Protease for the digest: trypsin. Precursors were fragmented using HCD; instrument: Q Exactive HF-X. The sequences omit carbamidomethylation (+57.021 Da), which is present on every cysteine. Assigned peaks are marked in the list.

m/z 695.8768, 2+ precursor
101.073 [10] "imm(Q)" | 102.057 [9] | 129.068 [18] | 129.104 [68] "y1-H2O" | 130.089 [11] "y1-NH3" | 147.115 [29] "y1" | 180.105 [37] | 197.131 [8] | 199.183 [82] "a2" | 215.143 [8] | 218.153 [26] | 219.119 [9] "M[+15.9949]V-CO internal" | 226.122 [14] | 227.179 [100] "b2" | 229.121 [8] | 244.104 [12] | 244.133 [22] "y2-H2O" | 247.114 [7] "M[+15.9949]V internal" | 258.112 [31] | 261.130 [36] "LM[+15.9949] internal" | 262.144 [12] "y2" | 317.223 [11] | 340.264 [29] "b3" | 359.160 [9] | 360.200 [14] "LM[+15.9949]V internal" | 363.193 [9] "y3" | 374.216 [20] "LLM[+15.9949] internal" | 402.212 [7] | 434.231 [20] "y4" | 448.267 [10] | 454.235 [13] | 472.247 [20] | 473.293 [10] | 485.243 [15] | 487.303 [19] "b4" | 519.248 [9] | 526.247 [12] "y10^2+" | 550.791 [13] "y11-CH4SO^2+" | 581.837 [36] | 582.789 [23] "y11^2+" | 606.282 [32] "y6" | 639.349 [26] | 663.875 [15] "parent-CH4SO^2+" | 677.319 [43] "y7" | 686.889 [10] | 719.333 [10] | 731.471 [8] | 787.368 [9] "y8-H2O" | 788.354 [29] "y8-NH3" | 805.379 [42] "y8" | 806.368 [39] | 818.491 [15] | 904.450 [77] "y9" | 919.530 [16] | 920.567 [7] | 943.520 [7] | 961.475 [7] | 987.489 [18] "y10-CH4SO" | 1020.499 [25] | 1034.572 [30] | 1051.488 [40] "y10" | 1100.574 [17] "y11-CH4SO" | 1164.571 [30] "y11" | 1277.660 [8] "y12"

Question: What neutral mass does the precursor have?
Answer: With 1.00728 as the proton mass, (m/z − 1.00728) × 2 = 1389.739 Da.

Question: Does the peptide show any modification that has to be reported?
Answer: Yep: oxidation on M4.

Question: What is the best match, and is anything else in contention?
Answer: ILLM[+15.9949]VQAGDATDK
P(correct): 0.99
Further peaks fit a co-eluting peptide: GAEITISAEGADEK [z=2] - b2 = 129.068, b3 = 258.112, b5 = 472.247, y5 = 519.248, y7 = 719.333, y8 = 806.368, y10 = 1020.499